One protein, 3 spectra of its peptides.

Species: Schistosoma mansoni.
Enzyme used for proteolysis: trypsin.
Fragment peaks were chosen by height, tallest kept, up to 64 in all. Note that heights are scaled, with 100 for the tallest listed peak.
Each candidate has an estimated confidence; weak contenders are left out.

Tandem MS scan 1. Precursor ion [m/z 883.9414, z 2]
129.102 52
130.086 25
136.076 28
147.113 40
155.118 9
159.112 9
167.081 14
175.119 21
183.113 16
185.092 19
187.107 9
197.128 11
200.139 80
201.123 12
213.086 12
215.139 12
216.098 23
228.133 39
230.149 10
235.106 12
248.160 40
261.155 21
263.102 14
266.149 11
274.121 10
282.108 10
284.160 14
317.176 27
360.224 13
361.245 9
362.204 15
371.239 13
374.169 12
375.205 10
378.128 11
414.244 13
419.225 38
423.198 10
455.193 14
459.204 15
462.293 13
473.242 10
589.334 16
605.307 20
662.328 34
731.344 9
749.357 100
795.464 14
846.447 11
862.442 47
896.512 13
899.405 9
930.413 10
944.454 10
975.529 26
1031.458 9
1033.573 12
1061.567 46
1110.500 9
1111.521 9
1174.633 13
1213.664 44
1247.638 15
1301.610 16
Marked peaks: 147.113 y_1 +K, 248.160 y_2 +T, 361.245 y_3 +L, 462.293 y_4 +T, 795.464 y_7 +GYI, 896.512 y_8 +T, 1033.573 y_9 +H, 228.133 b_2 +NL, 375.205 b_3 +F, 129.102 y_1-H2O, 130.086 y_1-NH3, 230.149 y_2-H2O, 1213.664 y_11-CH4SO, 200.139 a_2, 473.242 internal LFDP, 136.076 Imm-Y
Matches:
- NLFDPM(ox)HTGYITLTK: near certain, 99%

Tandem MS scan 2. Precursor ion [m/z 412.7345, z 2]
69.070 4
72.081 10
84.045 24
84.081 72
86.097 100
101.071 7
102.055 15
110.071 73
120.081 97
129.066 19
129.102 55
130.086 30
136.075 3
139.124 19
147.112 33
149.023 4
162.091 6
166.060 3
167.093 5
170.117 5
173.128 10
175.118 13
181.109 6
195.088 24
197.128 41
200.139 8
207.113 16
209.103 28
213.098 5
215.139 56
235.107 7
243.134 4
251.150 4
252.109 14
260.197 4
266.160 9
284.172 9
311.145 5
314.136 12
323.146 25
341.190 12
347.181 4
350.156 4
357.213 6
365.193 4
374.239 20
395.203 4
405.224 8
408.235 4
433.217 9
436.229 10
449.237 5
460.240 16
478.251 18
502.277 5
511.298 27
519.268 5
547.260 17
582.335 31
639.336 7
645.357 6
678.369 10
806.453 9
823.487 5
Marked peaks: 147.112 y_1 +K, 260.197 y_2 +L, 374.239 y_3 +N, 511.298 y_4 +H, 582.335 y_5 +A, 243.134 b_2 +EI, 129.102 y_1-H2O, 130.086 y_1-NH3, 357.213 y_3-NH3, 433.217 b_4-H2O, 547.260 b_5-H2O, 102.055 a_1, 215.139 a_2, 323.146 internal AHN, 365.193 internal HNL, 436.229 internal IAHN, 84.045 Imm-E-H2O, 84.081 Imm-K-NH3, 86.097 Imm-L/I, 110.071 Imm-H
Matches:
- EIAHNLK: near certain, 99%

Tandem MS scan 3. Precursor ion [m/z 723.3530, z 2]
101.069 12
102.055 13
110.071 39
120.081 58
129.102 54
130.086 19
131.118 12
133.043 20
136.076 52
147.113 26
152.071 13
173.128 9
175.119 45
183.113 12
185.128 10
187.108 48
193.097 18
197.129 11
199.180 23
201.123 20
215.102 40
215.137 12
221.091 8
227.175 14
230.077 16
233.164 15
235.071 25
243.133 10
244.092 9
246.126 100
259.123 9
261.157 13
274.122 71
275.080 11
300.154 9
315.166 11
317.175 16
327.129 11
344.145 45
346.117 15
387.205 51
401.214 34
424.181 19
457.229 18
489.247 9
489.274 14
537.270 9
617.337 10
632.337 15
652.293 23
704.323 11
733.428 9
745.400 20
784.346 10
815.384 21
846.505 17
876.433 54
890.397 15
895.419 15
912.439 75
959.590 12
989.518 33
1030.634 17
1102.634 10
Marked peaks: 147.113 y_1 +K, 261.157 y_2 +N, 815.384 y_7, 912.439 y_8 +P, 274.122 b_2 +C(cam)L, 387.205 b_3 +L, 129.102 y_1-H2O, 130.086 y_1-NH3, 895.419 y_8-NH3, 133.043 a_1, 246.126 a_2, 327.129 internal PND, 424.181 internal PPND, 537.270 internal PPNDL, 652.293 internal PPNDLD, 120.081 Imm-F
Matches:
- C(cam)LLFPPNDLDNK: very likely, 90%
Further peaks fit a co-eluting peptide: DVELIMQQAGVSR [z=2] - 175.119 y_1, 215.102 b_2, 344.145 b_3, 457.229 b_4, 489.274 y_5, 617.337 y_6, 876.433 y_8, 989.518 y_9

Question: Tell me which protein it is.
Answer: Tegumental antigen (SmTAL11, G4VA28).

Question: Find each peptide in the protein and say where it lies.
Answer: NLFDPMHTGYITLTK (43-57), CLLFPPNDLDNK (109-120), EIAHNLK (121-127).

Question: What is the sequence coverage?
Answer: Out of 180 residues, 34; that is 19%.